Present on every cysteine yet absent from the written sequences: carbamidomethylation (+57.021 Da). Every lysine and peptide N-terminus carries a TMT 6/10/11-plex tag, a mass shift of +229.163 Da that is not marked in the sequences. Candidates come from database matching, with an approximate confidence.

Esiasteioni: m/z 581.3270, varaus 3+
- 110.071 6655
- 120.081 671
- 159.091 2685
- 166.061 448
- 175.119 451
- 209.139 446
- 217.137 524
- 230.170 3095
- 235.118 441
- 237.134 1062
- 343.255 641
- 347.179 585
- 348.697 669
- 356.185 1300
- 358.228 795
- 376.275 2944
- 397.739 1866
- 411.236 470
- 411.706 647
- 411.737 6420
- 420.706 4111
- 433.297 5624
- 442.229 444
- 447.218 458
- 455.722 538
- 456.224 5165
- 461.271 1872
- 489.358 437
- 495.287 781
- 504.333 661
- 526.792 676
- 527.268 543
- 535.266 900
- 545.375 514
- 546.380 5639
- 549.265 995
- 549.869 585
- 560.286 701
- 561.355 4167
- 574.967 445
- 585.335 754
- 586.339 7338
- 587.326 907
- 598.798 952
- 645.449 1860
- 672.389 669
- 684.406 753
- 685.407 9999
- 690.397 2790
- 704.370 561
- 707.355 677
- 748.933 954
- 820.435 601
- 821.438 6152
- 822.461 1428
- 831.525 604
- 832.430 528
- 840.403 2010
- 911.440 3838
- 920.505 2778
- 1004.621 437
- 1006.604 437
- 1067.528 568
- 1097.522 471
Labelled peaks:
immonium H: 110.07
immonium W: 159.09
whole tag: 230.17
b4-H2O++: 347.18
b4++: 356.19
b1: 358.23
y1: 376.28
b5++: 420.71
y2: 433.30
b6-H2O++: 447.22
b6++: 456.22
b2: 495.29
y3: 546.38
b7++: 549.27
b8++: 598.80
y4: 645.45
y5: 831.53
b5: 840.40
b6: 911.44
b7: 1097.52
Peptide matches:
* QHSEEAWVIGK: firm, 99%
Chemical formula: C73[13C]8H126N18[15N]2O22
Calculated monoisotopic mass: 1740.9565 Da
Precursor error: +1.6 ppm
From protein: Trifunctional purine biosynthetic protein adenosine-3 (GART, A0ABI7YY15)
Residues: 755-765
Taxon: Felis catus
Observed mass: 1740.959 Da
Probable co-eluting peptide: LQDVHVMEGQK, 3+, precursor 581.33. Ions: y2 504.33, y3 561.36, b3 586.34, b4 685.41, y4 690.40, y5 821.44, b5 822.46, y6 920.51

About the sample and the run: The sample originates from Felis catus. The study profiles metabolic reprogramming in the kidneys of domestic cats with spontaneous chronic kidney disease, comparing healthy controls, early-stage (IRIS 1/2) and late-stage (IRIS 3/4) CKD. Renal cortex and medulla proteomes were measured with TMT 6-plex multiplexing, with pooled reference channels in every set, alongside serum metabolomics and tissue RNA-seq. Experimental condition: material: kidney medulla. Digest: trypsin. Data acquired on Orbitrap Fusion Lumos.